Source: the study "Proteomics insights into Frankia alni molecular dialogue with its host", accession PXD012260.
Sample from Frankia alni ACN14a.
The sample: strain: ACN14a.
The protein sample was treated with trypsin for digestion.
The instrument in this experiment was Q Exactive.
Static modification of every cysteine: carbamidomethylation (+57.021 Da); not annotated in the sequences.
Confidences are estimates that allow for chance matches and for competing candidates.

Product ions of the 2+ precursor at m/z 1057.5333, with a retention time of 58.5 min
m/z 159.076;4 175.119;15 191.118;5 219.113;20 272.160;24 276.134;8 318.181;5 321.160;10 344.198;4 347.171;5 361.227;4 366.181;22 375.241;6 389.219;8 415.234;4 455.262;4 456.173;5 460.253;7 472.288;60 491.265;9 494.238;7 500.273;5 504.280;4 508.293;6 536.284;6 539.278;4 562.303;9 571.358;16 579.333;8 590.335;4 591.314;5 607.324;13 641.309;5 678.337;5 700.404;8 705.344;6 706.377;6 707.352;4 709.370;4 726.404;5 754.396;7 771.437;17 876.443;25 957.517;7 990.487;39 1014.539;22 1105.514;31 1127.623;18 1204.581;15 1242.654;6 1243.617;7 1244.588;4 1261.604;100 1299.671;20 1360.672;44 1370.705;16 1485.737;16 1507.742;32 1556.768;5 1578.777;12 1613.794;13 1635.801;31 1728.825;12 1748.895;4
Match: FAFLGAFVGVDNPTSSEVTR (prob. 99%)
Chemical formula: C96H144N24O30; Calculated monoisotopic mass: 2113.0480 Da; Precursor mass error: +1.9 ppm; Bonds covered: 15 of 19; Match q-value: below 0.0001; Taxon: Frankia alni; Observed mass: 2113.052 Da; Order not fixed by the main ion series: F1-A2, P13-T14, E17-T19
Peak assignments:
y1 175.12
a2 191.12
b2 219.11
int. GAF 276.13
int. FLG 318.18
b3 366.18
int. AFLG 389.22
y4 504.28
a5 508.29
b5 536.28
a6 579.33
y5 591.31
b6 607.32
y6 678.34
b7 754.40
y8 876.44
y9 990.49
y10 1105.51
y11 1204.58
y12-NH3 1244.59
y12 1261.60
y13 1360.67
y14 1507.74
y15 1578.78
y16 1635.80
y17 1748.90